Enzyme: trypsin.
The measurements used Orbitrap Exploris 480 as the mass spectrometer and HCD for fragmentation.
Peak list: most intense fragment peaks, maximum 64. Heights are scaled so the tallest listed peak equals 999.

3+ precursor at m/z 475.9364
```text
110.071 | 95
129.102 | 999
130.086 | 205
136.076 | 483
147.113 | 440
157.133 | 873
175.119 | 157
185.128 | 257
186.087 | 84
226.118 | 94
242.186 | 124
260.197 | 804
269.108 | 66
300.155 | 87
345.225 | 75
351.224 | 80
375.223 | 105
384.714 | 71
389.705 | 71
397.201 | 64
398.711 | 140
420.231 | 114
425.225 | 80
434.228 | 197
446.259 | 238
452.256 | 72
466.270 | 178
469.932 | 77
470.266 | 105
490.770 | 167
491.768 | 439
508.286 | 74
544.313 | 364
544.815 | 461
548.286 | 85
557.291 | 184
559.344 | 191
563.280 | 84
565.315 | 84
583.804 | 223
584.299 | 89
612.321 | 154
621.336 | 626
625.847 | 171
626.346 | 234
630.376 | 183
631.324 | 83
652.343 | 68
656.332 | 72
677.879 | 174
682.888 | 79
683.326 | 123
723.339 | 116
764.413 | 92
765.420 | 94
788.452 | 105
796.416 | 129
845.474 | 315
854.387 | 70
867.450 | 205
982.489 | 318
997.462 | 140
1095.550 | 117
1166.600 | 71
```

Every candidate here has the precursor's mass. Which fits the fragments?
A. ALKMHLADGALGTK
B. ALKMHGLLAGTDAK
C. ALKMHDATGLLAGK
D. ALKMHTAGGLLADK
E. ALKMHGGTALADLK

(E)

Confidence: 99%
Peak labels: immonium H = 110.071, y1-H2O = 129.102, y1-NH3 = 130.086, y1 = 147.113, a2 = 157.133, b2 = 185.128, y2-H2O = 242.186, y2 = 260.197, internal MH = 269.108, internal LAD = 300.155, y3 = 375.223, b8-H2O++ = 389.705, internal KMH = 397.201, b8++ = 398.711, b9-H2O++ = 425.225, b9++ = 434.228, y4 = 446.259, y13+++ = 452.256, parent-H2O+++ = 469.932, parent-H2O+++ 13C = 470.266, b10++ = 490.770, y10++ = 491.768, y11-H2O++ = 548.286, y11++ = 557.291, y5 = 559.344, b12++ = 583.804, y12++ = 621.336, y6 = 630.376, y13++ = 677.879, y8 = 788.452, b8 = 796.416, y9 = 845.474, b9 = 867.450, b12 = 1166.600
Another precursor seems to contribute: ISVKTEDGSYLGR/3 at m/z 475.58, with y1 = 175.119, y3 = 345.225, y4 = 508.286, y6 = 652.343, y9 = 997.462